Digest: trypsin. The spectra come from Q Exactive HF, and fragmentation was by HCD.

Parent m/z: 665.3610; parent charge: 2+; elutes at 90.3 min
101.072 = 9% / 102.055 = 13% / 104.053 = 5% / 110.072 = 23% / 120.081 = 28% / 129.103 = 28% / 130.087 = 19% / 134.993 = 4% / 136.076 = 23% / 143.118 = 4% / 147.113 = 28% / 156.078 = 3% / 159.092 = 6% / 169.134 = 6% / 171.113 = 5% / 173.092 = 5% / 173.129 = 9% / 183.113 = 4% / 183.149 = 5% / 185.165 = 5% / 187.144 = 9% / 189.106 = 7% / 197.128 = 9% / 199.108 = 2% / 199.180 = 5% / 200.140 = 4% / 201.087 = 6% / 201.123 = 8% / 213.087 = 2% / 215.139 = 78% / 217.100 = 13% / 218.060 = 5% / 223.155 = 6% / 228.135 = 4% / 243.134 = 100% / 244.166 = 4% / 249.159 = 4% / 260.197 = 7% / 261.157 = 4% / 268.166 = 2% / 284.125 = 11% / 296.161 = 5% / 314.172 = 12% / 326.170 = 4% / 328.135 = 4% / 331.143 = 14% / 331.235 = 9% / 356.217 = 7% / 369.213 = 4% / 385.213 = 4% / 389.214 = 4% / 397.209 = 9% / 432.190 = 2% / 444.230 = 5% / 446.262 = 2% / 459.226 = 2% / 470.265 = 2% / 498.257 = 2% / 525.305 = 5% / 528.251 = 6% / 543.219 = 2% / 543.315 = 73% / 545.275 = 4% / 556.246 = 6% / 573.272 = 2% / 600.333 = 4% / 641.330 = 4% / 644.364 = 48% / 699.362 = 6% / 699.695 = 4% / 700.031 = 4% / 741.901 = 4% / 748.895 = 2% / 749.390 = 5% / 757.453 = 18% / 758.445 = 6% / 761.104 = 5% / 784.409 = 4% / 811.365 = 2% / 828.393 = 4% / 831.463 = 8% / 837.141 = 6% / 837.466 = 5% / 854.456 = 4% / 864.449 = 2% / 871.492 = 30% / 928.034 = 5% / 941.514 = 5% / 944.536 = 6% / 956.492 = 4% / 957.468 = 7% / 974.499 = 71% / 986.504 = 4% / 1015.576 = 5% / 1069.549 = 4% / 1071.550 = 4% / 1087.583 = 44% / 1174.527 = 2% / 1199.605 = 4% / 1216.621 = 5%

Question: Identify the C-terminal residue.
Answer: K, lysine.

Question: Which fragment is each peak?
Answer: 102.055 [E immonium]; 129.103 [y1-H2O]; 130.087 [y1-NH3]; 147.113 [y1]; 171.113 [int TP-CO]; 189.106 [int IC-CO]; 199.108 [int TP]; 200.140 [int NL-CO]; 213.087 [int PD]; 215.139 [a2]; 217.100 [int IC]; 218.060 [int CN]; 228.135 [int NL]; 243.134 [b2]; 260.197 [y2]; 284.125 [int PDA]; 314.172 [y6-NH3^2+]; 331.143 [int ICN]; 331.235 [y3]; 356.217 [b3]; 397.209 [int PDAL]; 432.190 [int CNLT]; 444.230 [int ICNL]; 446.262 [y4]; 459.226 [b4]; 525.305 [y5-H2O]; 543.315 [y5]; 545.275 [a5]; 556.246 [b5-NH3]; 573.272 [b5]; 644.364 [y6]; 757.453 [y7]; 854.456 [y8-NH3]; 871.492 [y8]; 956.492 [y9-H2O]; 957.468 [y9-NH3]; 974.499 [y9]; 1087.583 [y10]; 1199.605 [y11-NH3]; 1216.621 [y11]

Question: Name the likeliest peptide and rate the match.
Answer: LEICNLTPDALK (99%)